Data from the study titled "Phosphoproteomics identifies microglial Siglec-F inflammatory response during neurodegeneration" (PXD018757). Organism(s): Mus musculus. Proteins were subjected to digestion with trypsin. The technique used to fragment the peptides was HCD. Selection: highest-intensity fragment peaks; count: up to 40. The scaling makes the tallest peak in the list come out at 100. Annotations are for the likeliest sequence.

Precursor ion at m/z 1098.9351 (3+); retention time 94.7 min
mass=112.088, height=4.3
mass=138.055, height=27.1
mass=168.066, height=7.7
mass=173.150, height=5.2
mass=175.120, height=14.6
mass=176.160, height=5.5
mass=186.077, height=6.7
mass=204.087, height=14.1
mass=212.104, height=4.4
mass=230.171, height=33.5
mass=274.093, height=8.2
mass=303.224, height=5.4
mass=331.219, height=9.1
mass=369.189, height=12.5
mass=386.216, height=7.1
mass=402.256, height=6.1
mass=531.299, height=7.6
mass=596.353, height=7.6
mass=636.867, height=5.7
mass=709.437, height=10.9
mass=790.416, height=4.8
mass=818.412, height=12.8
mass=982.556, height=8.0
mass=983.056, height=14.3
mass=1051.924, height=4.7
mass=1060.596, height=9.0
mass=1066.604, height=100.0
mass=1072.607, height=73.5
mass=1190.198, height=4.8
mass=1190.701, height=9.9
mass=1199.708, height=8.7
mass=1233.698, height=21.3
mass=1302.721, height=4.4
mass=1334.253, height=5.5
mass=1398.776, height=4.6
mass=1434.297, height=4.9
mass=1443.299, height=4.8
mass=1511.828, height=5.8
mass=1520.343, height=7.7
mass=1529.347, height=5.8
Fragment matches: immonium R-NH3 = 112.09 | y1 = 175.12 | tag ion = 230.17 | a1 = 303.22 | b1 = 331.22 | y3-NH3 = 369.19 | y3 = 386.22 | b2 = 402.26 | b3 = 531.30 | y5 = 596.35 | b8^2 = 636.87 | y6 = 709.44 | a6 = 790.42 | b6 = 818.41 | b15-H3PO4^2 = 982.56 | b15-H3PO4^2 M+1 = 983.06 | y20-H3PO4^2 = 1190.20 | y20-H3PO4^2 M+1 = 1190.70 | y11 = 1233.70 | y12-H3PO4 = 1302.72
First choice: (+229.16)-TAEGTEPK(+229.16)PQGAIRS(+79.97)PQGLELPLPNR, 0.90
Calculated mass: 3293.7539 Da; Mass error: +9.0 ppm; Protein match: Ankyrin-2 (Ank2, Q8C8R3); Position in protein: 2350-2375; Neutral mass: 3293.783 Da